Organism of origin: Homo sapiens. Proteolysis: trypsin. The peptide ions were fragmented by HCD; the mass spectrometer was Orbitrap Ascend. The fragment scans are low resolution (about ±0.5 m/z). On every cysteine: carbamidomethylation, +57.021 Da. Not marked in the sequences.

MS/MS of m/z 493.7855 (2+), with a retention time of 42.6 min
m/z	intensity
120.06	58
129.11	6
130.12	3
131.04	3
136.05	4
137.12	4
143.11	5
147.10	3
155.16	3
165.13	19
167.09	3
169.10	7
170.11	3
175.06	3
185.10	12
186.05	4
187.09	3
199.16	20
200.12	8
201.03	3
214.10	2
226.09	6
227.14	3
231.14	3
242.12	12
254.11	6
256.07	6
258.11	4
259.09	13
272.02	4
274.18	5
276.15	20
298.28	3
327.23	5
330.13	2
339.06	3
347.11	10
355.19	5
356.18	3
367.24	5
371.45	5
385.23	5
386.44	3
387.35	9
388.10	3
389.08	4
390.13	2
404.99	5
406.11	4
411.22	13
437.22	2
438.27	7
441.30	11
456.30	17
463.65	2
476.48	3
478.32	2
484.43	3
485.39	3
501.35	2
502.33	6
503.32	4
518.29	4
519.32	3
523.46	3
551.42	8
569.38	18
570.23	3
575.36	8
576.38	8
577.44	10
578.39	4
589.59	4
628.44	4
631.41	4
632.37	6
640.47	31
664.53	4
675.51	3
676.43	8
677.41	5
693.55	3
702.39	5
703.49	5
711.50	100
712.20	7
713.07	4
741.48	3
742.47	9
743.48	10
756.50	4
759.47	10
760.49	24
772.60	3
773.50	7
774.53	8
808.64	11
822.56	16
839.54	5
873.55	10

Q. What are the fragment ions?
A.
167.09 → y1-H2O
185.10 → y1
258.11 → b2-H2O
259.09 → b2-NH3
276.15 → b2
330.13 → b3-NH3
347.11 → b3
367.24 → y3-H2O
385.23 → y3
438.27 → y4-H2O
456.30 → y4
551.42 → y5-H2O
569.38 → y5
570.23 → y5 iso1
640.47 → y6
711.50 → y7
822.56 → y8-NH3
839.54 → y8

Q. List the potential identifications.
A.
#1 FQAALALSR[+10.0083] | 0.99

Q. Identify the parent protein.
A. KIF-binding protein (KIFBP, Q96EK5), residues 13 to 21.

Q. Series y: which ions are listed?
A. y1, y3, y4, y5, y6, y7 and y8.